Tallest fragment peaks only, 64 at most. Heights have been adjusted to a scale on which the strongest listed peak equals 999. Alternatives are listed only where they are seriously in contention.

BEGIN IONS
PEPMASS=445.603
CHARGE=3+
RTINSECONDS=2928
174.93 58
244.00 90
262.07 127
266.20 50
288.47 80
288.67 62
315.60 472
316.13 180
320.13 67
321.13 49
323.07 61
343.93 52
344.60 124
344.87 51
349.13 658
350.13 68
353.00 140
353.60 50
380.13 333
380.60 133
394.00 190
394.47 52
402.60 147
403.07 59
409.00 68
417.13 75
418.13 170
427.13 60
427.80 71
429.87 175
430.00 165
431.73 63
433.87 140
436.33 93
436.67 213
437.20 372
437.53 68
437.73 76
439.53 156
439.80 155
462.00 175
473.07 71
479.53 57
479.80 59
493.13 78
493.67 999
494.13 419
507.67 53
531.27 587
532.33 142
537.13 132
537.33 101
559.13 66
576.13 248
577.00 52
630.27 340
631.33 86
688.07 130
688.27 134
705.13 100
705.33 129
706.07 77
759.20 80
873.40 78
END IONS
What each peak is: 174.93 y1+; 244.00 y2-H2O+; 262.07 y2+; 288.47 y5++; 315.60 b3++; 349.13 y3+; 350.13 y3+ isotope; 353.00 y6++; 380.13 b4++; 402.60 y7++; 418.13 b1+; 437.20 b5++; 439.53 prec-H2O+++; 462.00 y4+; 493.67 b6++; 531.27 b2+; 532.33 b2+ isotope; 537.13 b7++; 559.13 y5-NH3+; 576.13 y5+; 577.00 y5+ isotope; 630.27 b3+; 631.33 b3+ isotope; 705.33 y6+; 759.20 b4+; 873.40 b5+
Sequence: [TMTpro]-LIVENLSSR, probability 99%
Chemical formula: C52[13C]7H104N14[15N]2O18
Calculated monoisotopic mass: 1333.7890 Da
Explained intensity: 61%
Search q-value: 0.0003
Order not shown by the fragments: none

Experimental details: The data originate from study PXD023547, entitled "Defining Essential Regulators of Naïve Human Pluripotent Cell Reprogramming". The sample was sourced from Homo sapiens. The study identifies regulators of human primed-to-naïve pluripotent stem cell reprogramming using a genome-wide CRISPR screen. The mass spectrometry part uses qPLEX-RIME to compare chromatin-bound interactors of the PRC1.3 subunit PCGF3 in primed cells, primed cells after 48 hours in 5i/L/A reprogramming medium, naïve cells and primed cells lacking PCGF3/5, multiplexed with TMT 16-plex. Recorded for this sample: material: pluripotent stem cell chromatin; extract: anti-PCGF3+5 chromatin immunoprecipitation (RIME). Proteolysis: trypsin. Spectra from Orbitrap Fusion Lumos, fragmentation method CID. Fragment m/z values are accurate only to about 0.5.